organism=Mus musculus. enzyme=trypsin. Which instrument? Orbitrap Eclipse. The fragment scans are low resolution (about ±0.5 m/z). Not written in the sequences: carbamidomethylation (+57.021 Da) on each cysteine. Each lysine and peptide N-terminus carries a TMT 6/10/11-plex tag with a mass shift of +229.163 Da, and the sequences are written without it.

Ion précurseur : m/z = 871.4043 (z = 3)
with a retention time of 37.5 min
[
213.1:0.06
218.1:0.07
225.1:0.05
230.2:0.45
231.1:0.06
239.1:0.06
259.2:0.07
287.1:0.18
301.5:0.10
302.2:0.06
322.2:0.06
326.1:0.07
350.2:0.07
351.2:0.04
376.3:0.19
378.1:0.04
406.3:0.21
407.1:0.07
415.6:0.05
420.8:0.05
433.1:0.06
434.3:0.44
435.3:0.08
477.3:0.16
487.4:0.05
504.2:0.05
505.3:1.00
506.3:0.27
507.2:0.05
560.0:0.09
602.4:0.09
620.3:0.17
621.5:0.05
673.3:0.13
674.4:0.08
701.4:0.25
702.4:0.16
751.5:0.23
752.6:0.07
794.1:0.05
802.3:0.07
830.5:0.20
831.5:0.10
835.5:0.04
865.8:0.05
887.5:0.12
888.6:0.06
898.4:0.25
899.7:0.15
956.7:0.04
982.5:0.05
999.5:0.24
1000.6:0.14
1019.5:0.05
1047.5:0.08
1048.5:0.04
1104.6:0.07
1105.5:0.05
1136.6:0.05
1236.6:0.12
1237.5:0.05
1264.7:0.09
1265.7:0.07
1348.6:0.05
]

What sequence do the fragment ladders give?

The precursor at m/z 871.4043 with charge 3+ has a neutral mass of 2611.191 Da.

With water plus a proton (19.018) as the starting point, the y ladder from the C-terminus reads:
y1 376.3: +357.3 = K(+229.16)
y3 620.3: +244.0 = perhaps D + E, or F + P, or L/I + M, or M(+15.99) + P (order unknown)
y4 751.5: +131.2 = M
y5 898.4: +146.9 = F
y6 999.5: +101.1 = T
y7 1136.6: +137.1 = H
y9 1348.6: +212.0 = perhaps D + P, or L/I + V (order unknown)
Final y -> MH+: 1263.6 = unidentified residues

b ions in order from the N-terminus, measured from a proton (1.007):
b1 287.1: +286.1 = G with the terminal +229.16
b2 434.3: +147.2 = F
b4 602.4: +168.1 = perhaps A + P (order unknown)
b5 701.4: +99.0 = V
b6 830.5: +129.1 = E
b7 887.5: +57.0 = G
b8 1047.5: +160.0 = C(+57.02)
b9 1104.6: +57.1 = G
b10 1264.7: +160.1 = C(+57.02)

That gives GF[gap 168.1]VEGCGC[gap 212.0]HTFM[gap 244.0]K; these steps do not settle the rest.

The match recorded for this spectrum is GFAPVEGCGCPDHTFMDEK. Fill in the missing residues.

- AP: calculated 168.090, observed 168.1
- PD: calculated 212.080, observed 212.0
- DE: calculated 244.070, observed 244.0
Whole peptide: calculated 2611.191 Da, measured 2611.191.

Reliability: near certain
Peak annotations: {"y1": 376.3, "y3": 620.3, "y4": 751.5, "y5": 898.4, "y6": 999.5, "y7": 1136.6, "y9": 1348.6, "y14(2+)": 956.7, "b1": 287.1, "b2": 434.3, "b4": 602.4, "b5": 701.4, "b6": 830.5, "b7": 887.5, "b8": 1047.5, "b9": 1104.6, "b10": 1264.7, "y6-NH3": 982.5, "a1": 259.2, "a2": 406.3, "a3": 477.3, "a8": 1019.5, "a10": 1236.6, "y2 or b3": 505.3, "b2 M+1": 435.3, "y3 M+1": 621.5, "y4 M+1": 752.6, "b6 M+1": 831.5, "b7 M+1": 888.6, "y6 M+1": 1000.6, "b8 M+1": 1048.5, "b9 M+1": 1105.5, "b10 M+1": 1265.7}